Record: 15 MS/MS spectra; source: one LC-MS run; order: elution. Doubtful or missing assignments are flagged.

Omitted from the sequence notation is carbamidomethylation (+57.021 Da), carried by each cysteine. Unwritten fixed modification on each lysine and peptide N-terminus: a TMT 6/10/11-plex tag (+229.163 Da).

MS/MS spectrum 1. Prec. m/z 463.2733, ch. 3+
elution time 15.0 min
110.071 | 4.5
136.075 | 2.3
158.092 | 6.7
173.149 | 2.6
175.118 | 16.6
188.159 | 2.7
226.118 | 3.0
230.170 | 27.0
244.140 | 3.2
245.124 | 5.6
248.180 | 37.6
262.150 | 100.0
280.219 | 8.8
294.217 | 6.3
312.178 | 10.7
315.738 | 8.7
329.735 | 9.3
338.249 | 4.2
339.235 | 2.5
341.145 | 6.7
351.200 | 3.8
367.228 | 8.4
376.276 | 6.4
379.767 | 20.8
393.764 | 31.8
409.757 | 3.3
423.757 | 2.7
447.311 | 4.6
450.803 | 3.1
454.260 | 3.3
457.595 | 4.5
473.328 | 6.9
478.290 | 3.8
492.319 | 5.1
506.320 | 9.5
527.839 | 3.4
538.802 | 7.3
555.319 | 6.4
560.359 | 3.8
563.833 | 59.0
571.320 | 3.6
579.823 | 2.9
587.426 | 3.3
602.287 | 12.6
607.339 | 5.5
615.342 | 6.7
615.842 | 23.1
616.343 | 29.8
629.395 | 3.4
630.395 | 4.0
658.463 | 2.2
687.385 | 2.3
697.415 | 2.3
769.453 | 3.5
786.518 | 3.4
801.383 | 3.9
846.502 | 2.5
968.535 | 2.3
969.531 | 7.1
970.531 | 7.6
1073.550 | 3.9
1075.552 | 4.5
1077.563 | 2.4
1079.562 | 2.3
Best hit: KAQPQDSR (prob. 99%)
Molecular formula: C53[13C]8H104N16[15N]2O18; Neutral mass: 1386.798 Da
Fragment assignments: 158.09 is y1-NH3; 175.12 is y1; 226.12 is int(QP); 230.17 is tag ion; 244.14 is y2-H2O; 245.12 is y2-NH3; 262.15 is y2; 294.22 is b1++; 329.74 is b2++; 341.15 is int(PQD); 393.76 is b3++; 457.60 is prec-NH3+++; 506.32 is b5++; 555.32 is b6-NH3++; 563.83 is b6++; 587.43 is b1; 602.29 is y5; 658.46 is b2; 786.52 is b3; 801.38 is y7

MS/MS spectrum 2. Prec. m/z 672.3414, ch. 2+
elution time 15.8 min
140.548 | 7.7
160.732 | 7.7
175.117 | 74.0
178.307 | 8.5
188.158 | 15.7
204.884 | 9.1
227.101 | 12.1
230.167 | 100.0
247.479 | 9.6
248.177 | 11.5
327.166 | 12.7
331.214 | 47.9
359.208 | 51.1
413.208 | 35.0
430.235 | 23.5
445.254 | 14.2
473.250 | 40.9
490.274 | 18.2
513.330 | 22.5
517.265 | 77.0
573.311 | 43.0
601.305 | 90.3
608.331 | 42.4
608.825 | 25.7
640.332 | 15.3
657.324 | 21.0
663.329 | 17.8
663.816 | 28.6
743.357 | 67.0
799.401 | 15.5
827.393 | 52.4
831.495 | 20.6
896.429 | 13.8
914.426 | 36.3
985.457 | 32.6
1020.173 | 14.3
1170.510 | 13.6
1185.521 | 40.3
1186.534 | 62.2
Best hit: ENQPESPSAR (prob. 99%)
Molecular formula: C52[13C]4H91N16[15N]O21; Neutral mass: 1342.668 Da
Fragment assignments: 175.12 is y1; 227.10 is int(PE); 230.17 is tag ion; 331.21 is a1; 359.21 is b1; 413.21 is y4-NH3; 430.24 is y4; 445.25 is a2; 473.25 is b2; 517.27 is y5; 573.31 is a3; 601.31 is b3; 663.33 is prec-H2O++; 663.82 is prec-NH3++; 743.36 is y7; 799.40 is a5; 827.39 is b5; 914.43 is b6; 985.46 is y9

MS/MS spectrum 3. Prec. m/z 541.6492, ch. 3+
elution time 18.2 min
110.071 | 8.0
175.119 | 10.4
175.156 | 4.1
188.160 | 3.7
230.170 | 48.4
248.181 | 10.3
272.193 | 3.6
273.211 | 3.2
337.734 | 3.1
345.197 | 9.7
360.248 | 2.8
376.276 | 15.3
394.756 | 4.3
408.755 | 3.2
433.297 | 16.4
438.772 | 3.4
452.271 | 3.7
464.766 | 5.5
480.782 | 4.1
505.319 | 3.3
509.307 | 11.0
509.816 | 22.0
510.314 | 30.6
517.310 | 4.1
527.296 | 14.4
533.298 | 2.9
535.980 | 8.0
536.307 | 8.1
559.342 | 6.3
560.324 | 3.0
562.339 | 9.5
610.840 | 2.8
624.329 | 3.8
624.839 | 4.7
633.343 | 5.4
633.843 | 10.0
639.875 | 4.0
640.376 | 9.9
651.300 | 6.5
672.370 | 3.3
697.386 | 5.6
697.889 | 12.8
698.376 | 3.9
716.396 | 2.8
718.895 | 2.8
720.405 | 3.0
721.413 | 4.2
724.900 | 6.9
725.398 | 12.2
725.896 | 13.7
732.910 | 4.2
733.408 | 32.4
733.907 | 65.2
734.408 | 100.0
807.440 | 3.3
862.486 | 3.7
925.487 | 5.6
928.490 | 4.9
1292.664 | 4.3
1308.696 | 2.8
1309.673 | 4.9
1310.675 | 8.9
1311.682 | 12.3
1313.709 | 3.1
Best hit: DKNSGTGEK (prob. 90%)
Molecular formula: C60[13C]12H122N15[15N]3O23; Neutral mass: 1621.926 Da
Fragment assignments: 230.17 is tag ion; 345.20 is b1; 376.28 is y1; 408.76 is b3++; 452.27 is b4++; 480.78 is b5++; 505.32 is y2; 535.98 is prec-NH3+++; 562.34 is y3; 624.33 is b8++; 639.88 is y8++; 720.41 is y5; 807.44 is y6

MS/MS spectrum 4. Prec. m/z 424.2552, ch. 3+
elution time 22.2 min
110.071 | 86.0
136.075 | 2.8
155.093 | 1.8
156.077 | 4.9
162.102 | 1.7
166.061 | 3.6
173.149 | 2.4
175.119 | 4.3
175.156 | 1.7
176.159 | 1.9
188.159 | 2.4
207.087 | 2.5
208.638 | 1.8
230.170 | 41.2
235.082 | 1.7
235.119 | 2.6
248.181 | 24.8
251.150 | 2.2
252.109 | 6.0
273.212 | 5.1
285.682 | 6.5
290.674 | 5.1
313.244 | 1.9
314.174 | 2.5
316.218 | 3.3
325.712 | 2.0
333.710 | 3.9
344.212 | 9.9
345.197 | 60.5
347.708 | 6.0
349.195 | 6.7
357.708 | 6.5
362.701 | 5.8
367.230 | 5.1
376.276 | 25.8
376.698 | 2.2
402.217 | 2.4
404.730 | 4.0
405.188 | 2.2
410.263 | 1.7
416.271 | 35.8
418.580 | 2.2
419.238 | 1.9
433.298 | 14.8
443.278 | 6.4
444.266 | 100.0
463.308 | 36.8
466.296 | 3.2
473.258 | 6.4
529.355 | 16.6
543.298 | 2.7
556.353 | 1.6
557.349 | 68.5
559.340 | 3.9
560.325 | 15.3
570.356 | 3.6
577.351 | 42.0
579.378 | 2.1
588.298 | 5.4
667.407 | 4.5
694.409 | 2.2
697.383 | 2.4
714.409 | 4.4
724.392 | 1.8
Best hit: DVIHNSK (prob. 99%)
Molecular formula: C50[13C]8H97N13[15N]2O16; Neutral mass: 1269.744 Da
Fragment assignments: 110.07 is imm(H); 230.17 is tag ion; 251.15 is int(IH); 252.11 is int(HN); 345.20 is b1; 347.71 is b4++; 349.20 is y4-NH3++; 357.71 is y4++; 376.28 is y1; 404.73 is b5++; 416.27 is a2; 418.58 is prec-NH3+++; 444.27 is b2; 463.31 is y2; 529.36 is a3; 557.35 is b3; 559.34 is y3-H2O; 560.33 is y3-NH3; 577.35 is y3; 694.41 is b4; 697.38 is y4-NH3; 714.41 is y4

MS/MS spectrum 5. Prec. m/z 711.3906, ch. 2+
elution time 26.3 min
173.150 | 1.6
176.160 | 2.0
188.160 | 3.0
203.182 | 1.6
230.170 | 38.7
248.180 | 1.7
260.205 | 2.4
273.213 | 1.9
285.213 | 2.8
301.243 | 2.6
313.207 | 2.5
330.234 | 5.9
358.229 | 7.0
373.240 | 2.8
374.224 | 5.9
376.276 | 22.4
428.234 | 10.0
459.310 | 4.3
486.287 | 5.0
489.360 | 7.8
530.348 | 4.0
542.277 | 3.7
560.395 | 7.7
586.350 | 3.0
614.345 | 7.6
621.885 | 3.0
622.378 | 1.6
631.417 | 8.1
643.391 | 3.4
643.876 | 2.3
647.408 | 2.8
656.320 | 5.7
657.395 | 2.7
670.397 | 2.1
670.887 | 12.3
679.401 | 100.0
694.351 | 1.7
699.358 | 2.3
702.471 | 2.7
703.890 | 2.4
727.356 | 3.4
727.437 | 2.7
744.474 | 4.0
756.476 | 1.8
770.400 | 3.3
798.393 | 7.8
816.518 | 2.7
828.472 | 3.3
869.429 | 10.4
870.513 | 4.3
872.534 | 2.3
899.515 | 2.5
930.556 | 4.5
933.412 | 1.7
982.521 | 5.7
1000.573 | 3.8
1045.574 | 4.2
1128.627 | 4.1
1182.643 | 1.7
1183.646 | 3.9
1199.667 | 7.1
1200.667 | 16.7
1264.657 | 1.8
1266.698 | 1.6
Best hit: M(ox)DNNAAAIK (prob. 90%)
Molecular formula: C54[13C]8H106N14[15N]2O19S; Neutral mass: 1420.767 Da
Fragment assignments: 230.17 is tag ion; 376.28 is y1; 428.23 is b2-CH4SO; 489.36 is y2; 542.28 is b3-CH4SO; 560.40 is y3; 656.32 is b4-CH4SO; 702.47 is y5; 727.36 is b5-CH4SO; 798.39 is b6-CH4SO; 816.52 is y6; 869.43 is b7-CH4SO; 930.56 is y7; 982.52 is b8-CH4SO; 1045.57 is y8

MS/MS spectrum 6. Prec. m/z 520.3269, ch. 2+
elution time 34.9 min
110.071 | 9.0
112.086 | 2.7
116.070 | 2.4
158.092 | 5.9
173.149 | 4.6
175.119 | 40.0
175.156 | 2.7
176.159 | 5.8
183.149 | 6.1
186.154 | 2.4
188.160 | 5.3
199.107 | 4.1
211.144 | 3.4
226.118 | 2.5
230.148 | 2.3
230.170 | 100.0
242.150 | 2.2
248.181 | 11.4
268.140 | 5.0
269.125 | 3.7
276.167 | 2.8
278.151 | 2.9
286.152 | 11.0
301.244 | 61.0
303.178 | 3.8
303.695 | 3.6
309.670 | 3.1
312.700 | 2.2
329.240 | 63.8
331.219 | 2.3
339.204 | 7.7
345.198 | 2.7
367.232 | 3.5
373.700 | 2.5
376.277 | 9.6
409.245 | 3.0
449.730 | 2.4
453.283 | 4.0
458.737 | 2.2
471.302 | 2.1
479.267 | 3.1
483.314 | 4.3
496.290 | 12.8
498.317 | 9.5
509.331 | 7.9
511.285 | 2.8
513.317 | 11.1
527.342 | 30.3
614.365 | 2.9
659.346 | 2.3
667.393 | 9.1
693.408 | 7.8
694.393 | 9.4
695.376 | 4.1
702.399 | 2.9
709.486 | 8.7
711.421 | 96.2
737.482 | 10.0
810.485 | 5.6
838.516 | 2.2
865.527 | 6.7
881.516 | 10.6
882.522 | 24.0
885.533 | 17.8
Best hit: VPTPIQR (prob. 95%)
Molecular formula: C44[13C]4H83N12[15N]O12; Neutral mass: 1038.639 Da
Fragment assignments: 112.09 is imm(R-NH3); 158.09 is y1-NH3; 175.12 is y1; 183.15 is int(PI-CO); 199.11 is int(PT); 211.14 is int(PI); 230.17 is tag ion; 242.15 is int(IQ); 286.15 is y2-NH3; 301.24 is a1; 303.18 is y2; 329.24 is b1; 339.20 is int(PIQ); 409.25 is int(PTPI); 496.29 is y4-NH3; 509.33 is b3-H2O; 513.32 is y4; 527.34 is b3; 614.37 is y5; 693.41 is y6-H2O; 694.39 is y6-NH3; 709.49 is a5; 711.42 is y6; 737.48 is b5; 865.53 is b6

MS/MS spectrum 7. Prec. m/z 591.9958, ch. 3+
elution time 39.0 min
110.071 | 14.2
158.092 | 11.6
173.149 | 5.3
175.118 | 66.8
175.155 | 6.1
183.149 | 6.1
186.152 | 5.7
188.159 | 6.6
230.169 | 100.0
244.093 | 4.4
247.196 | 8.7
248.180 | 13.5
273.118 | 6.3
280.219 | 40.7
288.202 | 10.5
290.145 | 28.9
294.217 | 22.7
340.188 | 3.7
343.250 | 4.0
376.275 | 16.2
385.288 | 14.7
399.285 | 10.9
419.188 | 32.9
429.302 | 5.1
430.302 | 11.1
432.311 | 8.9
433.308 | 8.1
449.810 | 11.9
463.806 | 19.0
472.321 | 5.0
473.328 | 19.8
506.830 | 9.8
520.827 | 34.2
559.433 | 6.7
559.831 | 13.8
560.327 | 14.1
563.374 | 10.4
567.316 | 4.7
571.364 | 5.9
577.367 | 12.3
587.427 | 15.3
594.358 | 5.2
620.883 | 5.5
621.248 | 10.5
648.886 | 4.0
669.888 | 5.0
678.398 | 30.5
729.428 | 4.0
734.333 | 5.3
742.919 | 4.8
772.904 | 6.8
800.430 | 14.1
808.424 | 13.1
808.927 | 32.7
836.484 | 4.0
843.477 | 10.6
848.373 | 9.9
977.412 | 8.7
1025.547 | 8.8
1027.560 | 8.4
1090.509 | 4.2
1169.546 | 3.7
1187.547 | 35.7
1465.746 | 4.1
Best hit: KPLENLSDEDR (prob. 99%)
Molecular formula: C70[13C]8H130N18[15N]2O26; Neutral mass: 1772.966 Da
Fragment assignments: 158.09 is y1-NH3; 175.12 is y1; 230.17 is tag ion; 244.09 is int(EN); 273.12 is y2-NH3; 290.15 is y2; 294.22 is b1++; 340.19 is int(PLE); 399.29 is b3++; 419.19 is y3; 463.81 is b4++; 520.83 is b5++; 559.43 is a1; 567.32 is int(PLENL); 577.37 is b6++; 587.43 is b1; 620.88 is b7++; 621.25 is y5; 669.89 is b8-NH3++; 678.40 is b8++; 734.33 is y6; 742.92 is b9++; 800.43 is b10++; 848.37 is y7; 977.41 is y8; 1169.55 is y10-H2O; 1187.55 is y10

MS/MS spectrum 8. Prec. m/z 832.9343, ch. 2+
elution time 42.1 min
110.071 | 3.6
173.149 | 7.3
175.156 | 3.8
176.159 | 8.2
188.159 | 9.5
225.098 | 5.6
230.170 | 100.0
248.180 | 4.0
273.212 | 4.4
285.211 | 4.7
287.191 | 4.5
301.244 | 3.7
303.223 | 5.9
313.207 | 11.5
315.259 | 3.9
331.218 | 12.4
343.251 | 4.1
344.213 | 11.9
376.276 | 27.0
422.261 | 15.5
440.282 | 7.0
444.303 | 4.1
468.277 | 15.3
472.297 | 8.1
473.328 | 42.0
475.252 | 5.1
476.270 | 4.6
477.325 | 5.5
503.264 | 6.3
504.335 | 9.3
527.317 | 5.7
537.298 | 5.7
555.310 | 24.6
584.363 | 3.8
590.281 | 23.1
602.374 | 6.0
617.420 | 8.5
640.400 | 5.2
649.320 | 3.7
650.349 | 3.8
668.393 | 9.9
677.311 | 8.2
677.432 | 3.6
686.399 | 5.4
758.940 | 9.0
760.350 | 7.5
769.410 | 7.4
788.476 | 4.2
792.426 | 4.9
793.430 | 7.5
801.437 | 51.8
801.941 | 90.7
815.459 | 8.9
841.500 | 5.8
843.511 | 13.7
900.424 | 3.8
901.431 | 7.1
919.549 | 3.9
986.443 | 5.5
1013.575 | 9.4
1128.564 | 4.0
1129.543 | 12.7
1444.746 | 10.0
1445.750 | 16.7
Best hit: M(ox)YSSYSVEPK (prob. 90%)
Molecular formula: C69[13C]8H119N13[15N]2O23S; Neutral mass: 1663.854 Da
Fragment assignments: 230.17 is tag ion; 376.28 is y1; 473.33 is y2; 476.27 is y6++; 584.36 is y3-H2O; 602.37 is y3; 788.48 is y5

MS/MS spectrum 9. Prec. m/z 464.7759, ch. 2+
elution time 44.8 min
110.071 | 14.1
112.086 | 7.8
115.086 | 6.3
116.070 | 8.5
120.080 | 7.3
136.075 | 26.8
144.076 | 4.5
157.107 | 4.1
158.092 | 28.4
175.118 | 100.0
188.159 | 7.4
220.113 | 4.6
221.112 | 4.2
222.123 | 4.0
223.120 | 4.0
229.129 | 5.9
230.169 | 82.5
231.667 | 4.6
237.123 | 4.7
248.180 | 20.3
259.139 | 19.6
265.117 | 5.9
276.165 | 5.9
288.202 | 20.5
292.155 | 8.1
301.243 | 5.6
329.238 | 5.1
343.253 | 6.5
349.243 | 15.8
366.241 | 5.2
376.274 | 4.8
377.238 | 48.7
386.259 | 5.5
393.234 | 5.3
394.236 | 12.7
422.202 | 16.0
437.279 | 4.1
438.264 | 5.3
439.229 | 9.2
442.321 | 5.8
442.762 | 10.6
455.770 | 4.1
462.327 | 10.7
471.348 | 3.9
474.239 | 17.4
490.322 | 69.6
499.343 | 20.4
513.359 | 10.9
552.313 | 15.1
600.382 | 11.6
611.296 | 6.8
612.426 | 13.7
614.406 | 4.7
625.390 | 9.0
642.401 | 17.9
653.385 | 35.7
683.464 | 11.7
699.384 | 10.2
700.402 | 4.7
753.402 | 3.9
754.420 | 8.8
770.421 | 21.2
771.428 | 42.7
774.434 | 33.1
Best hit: not identified
Neutral mass: 927.537 Da

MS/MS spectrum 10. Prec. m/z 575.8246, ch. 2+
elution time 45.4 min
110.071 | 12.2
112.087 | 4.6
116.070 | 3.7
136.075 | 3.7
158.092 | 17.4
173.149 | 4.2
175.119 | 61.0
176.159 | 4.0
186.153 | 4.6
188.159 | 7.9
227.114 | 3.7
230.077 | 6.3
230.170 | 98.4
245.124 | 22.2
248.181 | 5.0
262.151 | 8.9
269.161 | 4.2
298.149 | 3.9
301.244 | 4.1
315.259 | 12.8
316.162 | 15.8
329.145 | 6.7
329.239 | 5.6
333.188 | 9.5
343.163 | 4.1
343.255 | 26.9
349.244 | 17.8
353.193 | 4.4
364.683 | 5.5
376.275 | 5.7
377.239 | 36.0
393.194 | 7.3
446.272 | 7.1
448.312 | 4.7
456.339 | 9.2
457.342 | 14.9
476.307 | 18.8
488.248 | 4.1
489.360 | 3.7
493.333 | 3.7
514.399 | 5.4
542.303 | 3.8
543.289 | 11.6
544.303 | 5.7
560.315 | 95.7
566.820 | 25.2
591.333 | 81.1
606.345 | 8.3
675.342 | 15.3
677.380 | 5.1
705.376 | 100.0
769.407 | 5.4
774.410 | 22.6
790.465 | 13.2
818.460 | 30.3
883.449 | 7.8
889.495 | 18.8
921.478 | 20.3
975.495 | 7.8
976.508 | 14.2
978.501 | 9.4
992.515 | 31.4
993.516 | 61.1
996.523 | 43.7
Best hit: FVDNIASR (prob. 99%)
Molecular formula: C48[13C]4H84N13[15N]O15; Neutral mass: 1149.635 Da
Fragment assignments: 112.09 is imm(R-NH3); 158.09 is y1-NH3; 175.12 is y1; 230.08 is int(DN); 230.17 is tag ion; 245.12 is y2-NH3; 262.15 is y2; 316.16 is y3-NH3; 329.15 is int(VDN); 333.19 is y3; 343.16 is int(DNI); 349.24 is a1; 377.24 is b1; 446.27 is y4; 448.31 is a2; 476.31 is b2; 542.30 is y5-H2O; 543.29 is y5-NH3; 560.32 is y5; 566.82 is prec-H2O++; 591.33 is b3; 675.34 is y6; 677.38 is a4; 705.38 is b4; 774.41 is y7; 790.47 is a5; 818.46 is b5; 889.50 is b6

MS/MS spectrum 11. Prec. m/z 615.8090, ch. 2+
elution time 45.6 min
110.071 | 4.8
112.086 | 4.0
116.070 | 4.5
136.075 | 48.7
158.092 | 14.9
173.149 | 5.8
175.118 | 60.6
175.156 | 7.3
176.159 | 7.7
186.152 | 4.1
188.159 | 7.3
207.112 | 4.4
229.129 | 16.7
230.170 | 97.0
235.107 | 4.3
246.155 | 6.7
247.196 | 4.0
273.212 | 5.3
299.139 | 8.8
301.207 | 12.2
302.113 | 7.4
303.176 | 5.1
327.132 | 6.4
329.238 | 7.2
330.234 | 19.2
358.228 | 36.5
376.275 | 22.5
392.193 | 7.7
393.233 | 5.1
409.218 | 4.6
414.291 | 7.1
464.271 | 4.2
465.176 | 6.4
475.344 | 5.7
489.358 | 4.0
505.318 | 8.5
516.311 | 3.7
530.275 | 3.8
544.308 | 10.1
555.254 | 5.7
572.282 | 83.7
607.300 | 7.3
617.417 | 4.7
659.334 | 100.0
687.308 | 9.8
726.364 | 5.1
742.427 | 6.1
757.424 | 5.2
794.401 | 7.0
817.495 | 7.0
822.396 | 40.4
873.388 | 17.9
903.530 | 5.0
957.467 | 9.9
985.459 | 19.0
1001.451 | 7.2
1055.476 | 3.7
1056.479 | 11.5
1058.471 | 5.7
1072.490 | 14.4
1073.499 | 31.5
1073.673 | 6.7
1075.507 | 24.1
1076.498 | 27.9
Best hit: QWDYYAR (prob. 99%)
Molecular formula: C55[13C]4H80N13[15N]O15; Neutral mass: 1229.603 Da
Fragment assignments: 112.09 is imm(R-NH3); 136.08 is imm(Y); 158.09 is y1-NH3; 175.12 is y1; 207.11 is int(YA-CO); 229.13 is y2-NH3; 230.17 is tag ion; 235.11 is int(YA); 246.16 is y2; 299.14 is int(YY-CO); 302.11 is int(WD); 327.13 is int(YY); 330.23 is a1; 358.23 is b1; 392.19 is y3-NH3; 409.22 is y3; 465.18 is int(WDY); 516.31 is a2; 544.31 is b2; 555.25 is y4-NH3; 572.28 is y4; 607.30 is prec-NH3++; 659.33 is b3; 687.31 is y5; 794.40 is a4; 822.40 is b4; 873.39 is y6; 957.47 is a5; 985.46 is b5

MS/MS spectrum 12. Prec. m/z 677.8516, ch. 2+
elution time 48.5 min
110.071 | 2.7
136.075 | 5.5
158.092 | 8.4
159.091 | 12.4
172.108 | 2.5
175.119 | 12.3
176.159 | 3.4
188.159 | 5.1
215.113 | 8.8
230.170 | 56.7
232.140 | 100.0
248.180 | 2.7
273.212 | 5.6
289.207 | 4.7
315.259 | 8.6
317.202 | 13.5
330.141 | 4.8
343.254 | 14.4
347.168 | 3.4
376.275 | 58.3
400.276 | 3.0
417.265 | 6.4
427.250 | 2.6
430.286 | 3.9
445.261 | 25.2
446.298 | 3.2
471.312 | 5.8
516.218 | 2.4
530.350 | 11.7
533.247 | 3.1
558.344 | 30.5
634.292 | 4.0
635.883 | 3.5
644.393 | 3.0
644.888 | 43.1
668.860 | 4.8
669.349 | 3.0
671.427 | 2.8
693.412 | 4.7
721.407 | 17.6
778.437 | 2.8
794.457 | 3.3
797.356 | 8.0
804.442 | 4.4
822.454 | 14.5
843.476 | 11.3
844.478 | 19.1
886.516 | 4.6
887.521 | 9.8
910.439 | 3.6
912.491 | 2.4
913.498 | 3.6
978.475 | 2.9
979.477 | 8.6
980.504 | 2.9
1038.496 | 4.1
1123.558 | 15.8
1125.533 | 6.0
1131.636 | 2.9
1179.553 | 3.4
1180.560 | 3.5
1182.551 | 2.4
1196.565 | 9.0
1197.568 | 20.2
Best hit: SQIYTWDGR (prob. 99%)
Molecular formula: C58[13C]4H92N15[15N]O18; Neutral mass: 1353.689 Da
Fragment assignments: 136.08 is imm(Y); 158.09 is y1-NH3; 159.09 is imm(W); 175.12 is y1; 215.11 is y2-NH3; 230.17 is tag ion; 232.14 is y2; 289.21 is a1; 317.20 is b1; 330.14 is y3-NH3; 347.17 is y3; 417.27 is a2; 427.25 is b2-H2O; 445.26 is b2; 516.22 is y4-NH3; 530.35 is a3; 533.25 is y4; 558.34 is b3; 634.29 is y5; 693.41 is a4; 721.41 is b4; 794.46 is a5; 797.36 is y6; 804.44 is b5-H2O; 822.45 is b5; 910.44 is y7; 1038.50 is y8; 1123.56 is b7

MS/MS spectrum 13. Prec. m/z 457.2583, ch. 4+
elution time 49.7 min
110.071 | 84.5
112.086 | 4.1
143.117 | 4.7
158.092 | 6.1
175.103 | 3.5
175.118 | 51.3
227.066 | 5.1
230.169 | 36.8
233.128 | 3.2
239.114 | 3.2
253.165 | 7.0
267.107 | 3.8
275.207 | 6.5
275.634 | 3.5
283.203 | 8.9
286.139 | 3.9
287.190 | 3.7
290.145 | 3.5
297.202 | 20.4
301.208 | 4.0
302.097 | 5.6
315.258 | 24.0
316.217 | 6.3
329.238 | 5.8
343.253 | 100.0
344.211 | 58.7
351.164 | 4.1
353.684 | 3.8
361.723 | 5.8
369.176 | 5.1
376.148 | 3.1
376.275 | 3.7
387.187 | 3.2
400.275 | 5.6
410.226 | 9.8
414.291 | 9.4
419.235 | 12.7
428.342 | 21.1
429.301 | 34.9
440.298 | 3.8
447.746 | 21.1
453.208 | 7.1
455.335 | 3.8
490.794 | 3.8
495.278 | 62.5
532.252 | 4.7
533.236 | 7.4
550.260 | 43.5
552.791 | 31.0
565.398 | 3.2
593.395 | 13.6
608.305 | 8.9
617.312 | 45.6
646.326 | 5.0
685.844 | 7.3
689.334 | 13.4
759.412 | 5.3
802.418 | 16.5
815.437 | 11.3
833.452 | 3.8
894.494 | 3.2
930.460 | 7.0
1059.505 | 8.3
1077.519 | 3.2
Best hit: LIHEDGIIRPYDR (prob. 99%)
Molecular formula: C79[13C]4H133N22[15N]O23; Neutral mass: 1825.004 Da
Fragment assignments: 110.07 is imm(H); 112.09 is imm(R-NH3); 158.09 is y1-NH3; 175.12 is y1; 230.17 is tag ion; 239.11 is int(HE-CO); 267.11 is int(HE); 275.63 is y4++; 286.14 is int(DGI); 290.15 is y2; 297.20 is b3++; 302.10 is int(EDG); 315.26 is a1; 343.25 is b1; 353.68 is y5++; 361.72 is b4++; 376.15 is int(PYD); 410.23 is y6++; 419.24 is b5++; 428.34 is a2; 440.30 is int(GIIR); 447.75 is b6++; 453.21 is y3; 495.28 is y8++; 532.25 is y4-H2O; 533.24 is y4-NH3; 550.26 is y4; 552.79 is y9++; 565.40 is a3; 593.40 is b3; 608.31 is y10-H2O++; 617.31 is y10++; 685.84 is y11++; 689.33 is y5-NH3; 802.42 is y6-NH3

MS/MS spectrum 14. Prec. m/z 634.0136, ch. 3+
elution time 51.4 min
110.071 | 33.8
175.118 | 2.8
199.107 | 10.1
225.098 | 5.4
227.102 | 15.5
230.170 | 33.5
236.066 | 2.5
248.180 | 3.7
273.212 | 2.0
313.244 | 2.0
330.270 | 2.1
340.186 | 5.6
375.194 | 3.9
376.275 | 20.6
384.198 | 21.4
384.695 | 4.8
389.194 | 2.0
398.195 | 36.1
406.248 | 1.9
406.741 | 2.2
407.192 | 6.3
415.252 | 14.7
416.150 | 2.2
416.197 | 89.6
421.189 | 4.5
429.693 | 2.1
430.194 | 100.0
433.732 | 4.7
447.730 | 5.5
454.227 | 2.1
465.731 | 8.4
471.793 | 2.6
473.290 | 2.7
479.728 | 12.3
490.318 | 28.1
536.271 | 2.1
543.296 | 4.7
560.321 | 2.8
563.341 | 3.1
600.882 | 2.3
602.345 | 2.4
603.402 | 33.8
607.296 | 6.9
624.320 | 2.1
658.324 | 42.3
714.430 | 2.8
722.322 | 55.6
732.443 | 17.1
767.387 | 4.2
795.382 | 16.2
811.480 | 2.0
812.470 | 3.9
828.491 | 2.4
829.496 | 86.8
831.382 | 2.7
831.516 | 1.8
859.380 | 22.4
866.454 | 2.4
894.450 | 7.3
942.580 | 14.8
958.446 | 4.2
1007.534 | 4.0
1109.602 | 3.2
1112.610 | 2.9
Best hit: M(ox)TEDHVLPELNK (prob. 99%)
Molecular formula: C77[13C]8H140N18[15N]2O26S; Neutral mass: 1899.019 Da
Fragment assignments: 110.07 is imm(H); 199.11 is int(PE-CO); 227.10 is int(PE); 230.17 is tag ion; 340.19 is int(LPE); 376.28 is y1; 406.25 is y5-H2O++; 406.74 is y5-NH3++; 415.25 is y5++; 421.19 is b5-H2O++; 430.19 is b5++; 454.23 is int(PELN); 471.79 is y6++; 473.29 is y2-NH3; 479.73 is b6++; 490.32 is y2; 536.27 is b7++; 543.30 is b3-CH4SO; 603.40 is y3; 607.30 is b3; 658.32 is b4-CH4SO; 714.43 is y4-H2O; 722.32 is b4; 732.44 is y4; 795.38 is b5-CH4SO; 811.48 is y5-H2O; 812.47 is y5-NH3; 829.50 is y5; 831.38 is a5; 859.38 is b5; 894.45 is b6-CH4SO; 942.58 is y6; 958.45 is b6; 1007.53 is b7-CH4SO

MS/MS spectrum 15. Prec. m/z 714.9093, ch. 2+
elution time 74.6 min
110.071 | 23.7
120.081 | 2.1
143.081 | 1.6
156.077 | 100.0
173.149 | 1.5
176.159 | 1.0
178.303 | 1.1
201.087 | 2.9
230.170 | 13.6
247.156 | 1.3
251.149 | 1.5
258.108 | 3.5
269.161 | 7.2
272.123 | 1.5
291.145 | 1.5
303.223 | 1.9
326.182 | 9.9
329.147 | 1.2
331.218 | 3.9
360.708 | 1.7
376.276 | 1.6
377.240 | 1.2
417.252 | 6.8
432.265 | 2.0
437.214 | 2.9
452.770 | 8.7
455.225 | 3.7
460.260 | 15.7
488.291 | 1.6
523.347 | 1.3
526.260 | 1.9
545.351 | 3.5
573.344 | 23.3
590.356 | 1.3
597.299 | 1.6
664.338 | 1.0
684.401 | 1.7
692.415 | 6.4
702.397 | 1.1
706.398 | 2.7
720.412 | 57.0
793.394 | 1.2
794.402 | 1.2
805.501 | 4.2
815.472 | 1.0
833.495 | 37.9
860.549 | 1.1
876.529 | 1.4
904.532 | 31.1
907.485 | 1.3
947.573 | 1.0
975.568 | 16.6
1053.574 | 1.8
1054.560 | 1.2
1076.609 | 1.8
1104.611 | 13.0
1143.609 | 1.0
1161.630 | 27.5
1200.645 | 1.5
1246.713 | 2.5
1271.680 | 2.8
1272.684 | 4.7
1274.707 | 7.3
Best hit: no confident match
Neutral mass: 1427.804 Da

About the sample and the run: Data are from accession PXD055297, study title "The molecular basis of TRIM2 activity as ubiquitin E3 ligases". Organisms in this study: Homo sapiens and Mus musculus. Sample details: method: TMT isobaric labelling, high pH reversed-phase fractionation, nanoLC-MS/MS DDA; fraction: fraction 11. Proteolysis: trypsin. Precursors were fragmented using HCD.